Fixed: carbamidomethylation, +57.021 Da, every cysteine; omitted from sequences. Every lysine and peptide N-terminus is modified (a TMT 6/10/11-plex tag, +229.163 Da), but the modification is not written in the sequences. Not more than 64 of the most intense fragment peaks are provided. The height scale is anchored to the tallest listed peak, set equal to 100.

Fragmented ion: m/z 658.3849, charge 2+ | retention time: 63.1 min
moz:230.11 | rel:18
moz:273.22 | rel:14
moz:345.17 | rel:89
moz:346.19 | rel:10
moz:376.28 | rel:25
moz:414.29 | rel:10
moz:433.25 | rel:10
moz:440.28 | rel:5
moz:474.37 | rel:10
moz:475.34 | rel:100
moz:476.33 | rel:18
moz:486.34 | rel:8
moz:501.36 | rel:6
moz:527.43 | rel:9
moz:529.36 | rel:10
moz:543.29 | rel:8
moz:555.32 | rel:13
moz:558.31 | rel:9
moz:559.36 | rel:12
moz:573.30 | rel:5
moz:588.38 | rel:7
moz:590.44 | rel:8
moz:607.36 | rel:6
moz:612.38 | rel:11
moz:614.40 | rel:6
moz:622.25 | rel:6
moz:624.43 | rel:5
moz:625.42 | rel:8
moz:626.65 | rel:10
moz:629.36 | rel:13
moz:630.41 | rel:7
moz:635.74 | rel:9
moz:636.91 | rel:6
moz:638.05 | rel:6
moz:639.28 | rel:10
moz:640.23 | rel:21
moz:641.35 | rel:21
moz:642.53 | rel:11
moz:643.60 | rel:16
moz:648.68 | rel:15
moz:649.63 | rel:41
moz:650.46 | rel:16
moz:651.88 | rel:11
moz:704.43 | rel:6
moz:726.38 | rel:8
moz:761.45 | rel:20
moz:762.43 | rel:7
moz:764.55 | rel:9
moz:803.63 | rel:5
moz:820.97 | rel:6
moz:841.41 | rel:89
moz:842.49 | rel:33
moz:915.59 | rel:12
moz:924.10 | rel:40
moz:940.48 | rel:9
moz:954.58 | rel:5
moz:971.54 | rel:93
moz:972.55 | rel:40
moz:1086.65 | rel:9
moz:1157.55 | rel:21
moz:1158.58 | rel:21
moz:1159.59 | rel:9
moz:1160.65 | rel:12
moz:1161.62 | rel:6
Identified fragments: 376.28 -> y(1)+ +K, 475.34 -> y(2)+ +V, 590.44 -> y(3)+ +D, 704.43 -> y(4)+ +N, 761.45 -> y(5)+ +G, 971.54 -> y(7)+ +PL, 486.34 -> y(7)++, 345.17 -> b(1)+ +D, 555.32 -> b(3)+ +PL, 612.38 -> b(4)+ +G, 726.38 -> b(5)+ +N, 841.41 -> b(6)+ +D, 940.48 -> b(7)+ +V, 573.30 -> y(3)-NH3+, 954.58 -> y(7)-NH3+, 414.29 -> a(2)+, 527.43 -> a(3)+, 649.63 -> parent-H2O++, 476.33 -> y(2)+ isotope, 762.43 -> y(5)+ isotope, 842.49 -> b(6)+ isotope, 972.55 -> y(7)+ isotope
Best match: DPLGNDVK
Reliability: 99%
PTMs: only the fixed ones
Formula: C52[13C]8H100N12[15N]2O18
Monoisotopic mass: 1314.7549 Da
Precursor error: +0.3 ppm
Matched intensity: 58%
Cleavages seen: 6 of 7
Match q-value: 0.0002
Neutral mass: 1314.755 Da
Order not shown by the fragments: P2-L3

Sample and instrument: The sample originates from Synechococcus elongatus PCC 7942 = FACHB-805. The study asks how the circadian clock controls glycogen metabolism in the cyanobacterium Synechococcus elongatus PCC 7942, focusing on rhythmic condensation of glycogen synthase GlgA. Cells collected at dawn and dusk were separated into insoluble pellet and soluble supernatant fractions, and their proteomes were compared by TMT-labelled quantitative proteomics. Recorded for this sample: strain: PCC 7942; time: dawn; extract: soluble supernatant fraction. Enzymatic digestion was performed using trypsin. MS/MS on Orbitrap Fusion Lumos, fragmentation by CID. Fragments were measured at unit resolution, so match them within 0.5 m/z.